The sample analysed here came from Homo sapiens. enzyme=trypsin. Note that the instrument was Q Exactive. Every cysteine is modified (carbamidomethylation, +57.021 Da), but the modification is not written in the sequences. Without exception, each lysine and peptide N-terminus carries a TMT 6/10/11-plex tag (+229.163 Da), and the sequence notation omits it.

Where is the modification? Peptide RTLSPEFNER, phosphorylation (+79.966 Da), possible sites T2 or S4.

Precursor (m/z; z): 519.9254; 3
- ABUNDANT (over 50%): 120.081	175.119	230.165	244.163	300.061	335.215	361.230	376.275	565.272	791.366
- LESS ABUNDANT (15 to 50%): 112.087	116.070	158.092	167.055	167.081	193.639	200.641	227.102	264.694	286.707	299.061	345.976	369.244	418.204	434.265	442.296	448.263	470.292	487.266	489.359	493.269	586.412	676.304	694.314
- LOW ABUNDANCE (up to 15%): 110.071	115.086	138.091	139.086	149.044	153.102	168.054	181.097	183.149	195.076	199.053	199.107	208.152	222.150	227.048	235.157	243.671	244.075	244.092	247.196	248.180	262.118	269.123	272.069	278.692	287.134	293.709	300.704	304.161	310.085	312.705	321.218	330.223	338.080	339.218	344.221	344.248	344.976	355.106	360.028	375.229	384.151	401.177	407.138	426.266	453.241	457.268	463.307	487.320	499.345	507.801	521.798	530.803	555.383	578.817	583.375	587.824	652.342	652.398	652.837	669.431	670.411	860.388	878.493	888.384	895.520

The peptide is RTLS[Phospho]PEFNER; the site is S4. Ion evidence (b2++ at 244.163, b3++ at 300.704 and b2 at 487.320) fits S4, not T2.

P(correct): 99%
Peak identities: 175.119 y1, 335.215 b4-H3PO4++, 565.272 y4, 244.163 b2++, 120.081 immonium F, 791.366 y6, 470.292 b2-NH3, 694.314 y5, 193.639 b1++, 448.263 b6-H3PO4++, 487.266 p-H3PO4+++, 676.304 y5-H2O, 158.092 y1-NH3, 418.204 y3, 112.087 immonium R-NH3, 578.817 b8-H3PO4++, 300.704 b3++, 401.177 y3-NH3, 583.375 b3-NH3, 304.161 y2, 235.157 b2-H2O++, 287.134 y2-NH3, 487.320 b2, 860.388 y7-H3PO4, 521.798 b7-H3PO4++, 895.520 b6-H3PO4